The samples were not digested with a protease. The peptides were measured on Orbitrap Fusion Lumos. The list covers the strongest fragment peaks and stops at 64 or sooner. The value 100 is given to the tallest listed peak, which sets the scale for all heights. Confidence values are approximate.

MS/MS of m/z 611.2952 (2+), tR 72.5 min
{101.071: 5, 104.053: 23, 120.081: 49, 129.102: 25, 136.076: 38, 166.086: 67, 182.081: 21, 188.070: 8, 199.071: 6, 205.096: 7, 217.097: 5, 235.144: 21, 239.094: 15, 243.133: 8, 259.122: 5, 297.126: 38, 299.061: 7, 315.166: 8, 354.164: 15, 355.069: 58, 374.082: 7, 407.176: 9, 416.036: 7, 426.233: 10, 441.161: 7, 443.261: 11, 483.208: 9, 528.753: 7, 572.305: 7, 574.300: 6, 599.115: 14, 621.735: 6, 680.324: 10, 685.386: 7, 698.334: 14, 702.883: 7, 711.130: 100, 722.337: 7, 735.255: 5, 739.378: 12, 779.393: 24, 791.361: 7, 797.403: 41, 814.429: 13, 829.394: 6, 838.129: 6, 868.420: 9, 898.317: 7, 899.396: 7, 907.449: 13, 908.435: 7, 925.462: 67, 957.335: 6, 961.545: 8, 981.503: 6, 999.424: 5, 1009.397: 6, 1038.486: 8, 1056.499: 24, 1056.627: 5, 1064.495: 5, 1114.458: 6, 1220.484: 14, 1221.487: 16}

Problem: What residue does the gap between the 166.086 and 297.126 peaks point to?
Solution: It works out to 131.040, which fits methionine (M) (residue mass 131.040).

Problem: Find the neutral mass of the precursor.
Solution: M = (m/z − 1.00728) × 2 = 1220.576 Da.

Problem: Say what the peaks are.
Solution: y1 +F at 166.086; y2 +M at 297.126; y6 at 739.378; y7 +E at 868.420; y8 +L at 981.503; b3 +[-17.0265]-QEL at 354.164; b4 +E at 483.208; b6 +KS at 698.334; b7 +V at 797.403; b8 +Q at 925.462; b9 +M at 1056.499; b9^2+ at 528.753; y3-H2O at 407.176; b6-H2O at 680.324; b7-H2O at 779.393; b8-H2O at 907.449; b8-NH3 at 908.435; b9-H2O at 1038.486; int. EL at 243.133; int. SVQ at 315.166; int. KSVQ at 443.261; immonium Q at 101.071; immonium M at 104.053; immonium F at 120.081

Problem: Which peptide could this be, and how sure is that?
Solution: [-17.0265]-QELEKSVQMF (0.99)

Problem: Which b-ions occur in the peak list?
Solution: b3, b4, b6, b7, b8 and b9.

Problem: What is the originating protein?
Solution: Cullin-2 (CUL2, Q13617), residues 531 to 540.